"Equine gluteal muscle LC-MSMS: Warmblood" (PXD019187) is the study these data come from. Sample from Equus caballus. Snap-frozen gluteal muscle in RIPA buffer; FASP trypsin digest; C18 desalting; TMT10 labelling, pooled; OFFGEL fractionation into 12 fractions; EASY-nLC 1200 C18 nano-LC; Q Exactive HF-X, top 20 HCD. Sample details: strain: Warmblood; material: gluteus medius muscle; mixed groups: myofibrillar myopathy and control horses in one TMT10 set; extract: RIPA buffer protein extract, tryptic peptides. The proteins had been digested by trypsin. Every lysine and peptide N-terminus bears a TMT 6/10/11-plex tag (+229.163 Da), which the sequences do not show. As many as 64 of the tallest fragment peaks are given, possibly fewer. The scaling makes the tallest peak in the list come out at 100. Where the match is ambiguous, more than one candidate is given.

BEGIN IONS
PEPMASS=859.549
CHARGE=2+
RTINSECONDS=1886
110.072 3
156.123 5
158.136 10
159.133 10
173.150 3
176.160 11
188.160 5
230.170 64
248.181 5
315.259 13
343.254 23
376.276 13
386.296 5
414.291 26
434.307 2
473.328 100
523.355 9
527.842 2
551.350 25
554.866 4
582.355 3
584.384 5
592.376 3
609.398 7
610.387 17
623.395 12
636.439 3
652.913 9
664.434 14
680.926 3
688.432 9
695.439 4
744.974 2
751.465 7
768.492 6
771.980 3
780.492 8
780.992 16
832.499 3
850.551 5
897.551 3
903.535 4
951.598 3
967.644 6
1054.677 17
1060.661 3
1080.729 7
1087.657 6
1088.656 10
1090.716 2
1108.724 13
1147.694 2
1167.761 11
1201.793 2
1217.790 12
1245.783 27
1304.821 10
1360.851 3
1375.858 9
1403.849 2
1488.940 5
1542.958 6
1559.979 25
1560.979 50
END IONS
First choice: LAHLSKHPK
How sure: 99%
Also possible: none in contention
PTMs: only the fixed ones
Calculated monoisotopic mass: 1717.0971 Da
Matched intensity: 69%
Bond coverage: 8 of 8
Protein: Creatine kinase M-type (CKM, F7BR99)
Protein positions: 299-307
Precursor neutral mass: 1717.083 Da
Fragment matches: 473.328 = y2 | 230.170 = cleaved tag | 1245.783 = b7 | 414.291 = b2 | 551.350 = b3 | 343.254 = b1 | 1054.677 = y5 | 610.387 = y3 | 664.434 = b4 | 1108.724 = b6 | 376.276 = y1 | 315.259 = a1 | 623.395 = b7(2+) | 1217.790 = a7 | 1167.761 = y6 | 1304.821 = y7 | 652.913 = y7(2+) | 688.432 = y8(2+) | 1375.858 = y8 | 523.355 = a3 | 751.465 = b5 | 1080.729 = a6 | 967.644 = y4 | 850.551 = precursor-H2O(2+) | 584.384 = y6(2+) | 386.296 = a2 | 554.866 = b6(2+) | 695.439 = internal HLSK | 636.439 = a4 | 592.376 = y3-H2O | 582.355 = internal SKH | 110.072 = imm. H | 527.842 = y5(2+) | 1090.716 = b6-H2O